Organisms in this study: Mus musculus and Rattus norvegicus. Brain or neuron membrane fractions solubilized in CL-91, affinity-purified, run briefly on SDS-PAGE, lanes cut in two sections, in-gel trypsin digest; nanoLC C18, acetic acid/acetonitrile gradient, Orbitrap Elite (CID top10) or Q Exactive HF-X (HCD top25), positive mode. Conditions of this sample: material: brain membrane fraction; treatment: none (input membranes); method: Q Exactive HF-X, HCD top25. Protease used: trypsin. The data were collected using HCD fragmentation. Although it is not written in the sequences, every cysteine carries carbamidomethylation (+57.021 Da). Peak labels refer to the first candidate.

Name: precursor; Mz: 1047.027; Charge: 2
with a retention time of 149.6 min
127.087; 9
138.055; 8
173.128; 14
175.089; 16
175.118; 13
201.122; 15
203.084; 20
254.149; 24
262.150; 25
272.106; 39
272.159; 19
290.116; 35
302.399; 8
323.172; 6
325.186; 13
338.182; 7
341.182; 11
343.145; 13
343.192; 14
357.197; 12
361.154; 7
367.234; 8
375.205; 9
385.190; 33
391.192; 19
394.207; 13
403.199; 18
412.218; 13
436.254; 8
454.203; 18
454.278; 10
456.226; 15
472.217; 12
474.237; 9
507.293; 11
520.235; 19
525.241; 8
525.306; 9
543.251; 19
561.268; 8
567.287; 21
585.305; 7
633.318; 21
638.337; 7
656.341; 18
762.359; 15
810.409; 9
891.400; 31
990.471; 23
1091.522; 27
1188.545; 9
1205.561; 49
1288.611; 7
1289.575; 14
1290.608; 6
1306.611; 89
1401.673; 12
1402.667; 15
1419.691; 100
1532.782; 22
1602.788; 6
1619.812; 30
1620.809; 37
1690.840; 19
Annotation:
m/z 173.128: SI-CO internal
m/z 175.089: a2
m/z 175.118: y1
m/z 201.122: SI internal
m/z 203.084: b2
m/z 254.149: SIA-H2O internal
m/z 262.150: y2
m/z 272.106: b3-H2O
m/z 272.159: SIA internal
m/z 290.116: b3
m/z 375.205: a4
m/z 385.190: b4-H2O
m/z 391.192: y3
m/z 403.199: b4
m/z 456.226: b5-H2O
m/z 474.237: b5
m/z 520.235: y4
m/z 561.268: b6
m/z 633.318: y5
m/z 656.341: b7-H2O
m/z 762.359: y6
m/z 810.409: y14²⁺
m/z 891.400: y7
m/z 990.471: y8
m/z 1091.522: y9
m/z 1188.545: y10-NH3
m/z 1205.561: y10
m/z 1289.575: y11-NH3
m/z 1306.611: y11
m/z 1401.673: y12-H2O
m/z 1402.667: y12-NH3
m/z 1419.691: y12
m/z 1532.782: y13
m/z 1602.788: y14-NH3
m/z 1619.812: y14
m/z 1620.809: y14 isotope
m/z 1690.840: y15
Match: AMSIASILTNTVEELEESR
Probability: 99%
Mods: none
Calculated mass: 2092.0358 Da
Matched intensity: 76%
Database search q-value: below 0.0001
Residues the ladder does not order: A1-M2